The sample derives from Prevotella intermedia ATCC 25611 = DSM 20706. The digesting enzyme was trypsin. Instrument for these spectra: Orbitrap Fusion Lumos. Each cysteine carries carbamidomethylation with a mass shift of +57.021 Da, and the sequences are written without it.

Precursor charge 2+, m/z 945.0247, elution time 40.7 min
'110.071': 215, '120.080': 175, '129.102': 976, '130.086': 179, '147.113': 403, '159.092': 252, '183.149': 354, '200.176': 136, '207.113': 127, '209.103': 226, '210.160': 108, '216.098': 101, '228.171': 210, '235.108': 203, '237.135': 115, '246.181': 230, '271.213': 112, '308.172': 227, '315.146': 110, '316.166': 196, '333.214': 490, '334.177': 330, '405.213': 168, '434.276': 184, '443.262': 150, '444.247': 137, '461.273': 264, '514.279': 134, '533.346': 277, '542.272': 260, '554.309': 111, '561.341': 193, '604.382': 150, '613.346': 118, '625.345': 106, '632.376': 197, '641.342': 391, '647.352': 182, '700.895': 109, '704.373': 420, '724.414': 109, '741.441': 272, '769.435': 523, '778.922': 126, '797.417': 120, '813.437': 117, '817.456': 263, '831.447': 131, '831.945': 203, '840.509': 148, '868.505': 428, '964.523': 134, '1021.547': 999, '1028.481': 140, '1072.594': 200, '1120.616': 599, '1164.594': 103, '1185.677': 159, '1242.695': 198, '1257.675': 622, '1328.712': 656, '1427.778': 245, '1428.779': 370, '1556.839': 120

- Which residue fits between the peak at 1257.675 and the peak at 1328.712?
  Difference 71.037, in line with alanine (A) (residue mass 71.037).

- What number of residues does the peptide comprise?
  The peptide has 17 residues.

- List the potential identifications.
  KVSFVAHVGFLGWQSVK
Certainty: confident

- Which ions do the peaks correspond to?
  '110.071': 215 immonium H, '120.080': 175 immonium F, '129.102': 976 y1-18, '130.086': 179 y1-17, '147.113': 403 y1, '159.092': 252 immonium W, '183.149': 354 unassigned, '200.176': 136 a2, '207.113': 127 int. SF-28, '209.103': 226 int. AH, '210.160': 108 b2-18, '216.098': 101 int. QS, '228.171': 210 b2, '235.108': 203 int. SF, '237.135': 115 int. HV, '246.181': 230 y2, '271.213': 112 unassigned, '308.172': 227 int. VAH, '315.146': 110 int. WQ, '316.166': 196 int. VSF-18, '333.214': 490 y3, '334.177': 330 int. VSF, '405.213': 168 int. SFVA, '434.276': 184 unassigned, '443.262': 150 y4-18, '444.247': 137 y4-17, '461.273': 264 y4, '514.279': 134 unassigned, '533.346': 277 a5, '542.272': 260 unassigned, '554.309': 111 unassigned, '561.341': 193 b5, '604.382': 150 a6, '613.346': 118 b12-17^2, '625.345': 106 unassigned, '632.376': 197 b6, '641.342': 391 unassigned, '647.352': 182 y5, '700.895': 109 unassigned, '704.373': 420 y6, '724.414': 109 unassigned, '741.441': 272 a7, '769.435': 523 b7, '778.922': 126 b14^2, '797.417': 120 unassigned, '813.437': 117 b15-18^2, '817.456': 263 y7, '831.447': 131 y15^2, '831.945': 203 y15^2+i, '840.509': 148 a8, '868.505': 428 b8, '964.523': 134 y8, '1021.547': 999 y9, '1028.481': 140 unassigned, '1072.594': 200 b10, '1120.616': 599 y10, '1164.594': 103 unassigned, '1185.677': 159 b11, '1242.695': 198 b12, '1257.675': 622 y11, '1328.712': 656 y12, '1427.778': 245 y13, '1428.779': 370 b13, '1556.839': 120 b14

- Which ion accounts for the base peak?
  Ion: y9. m/z: 1021.547. Corresponds to the last 9 residues (GFLGWQSVK), charge 1+.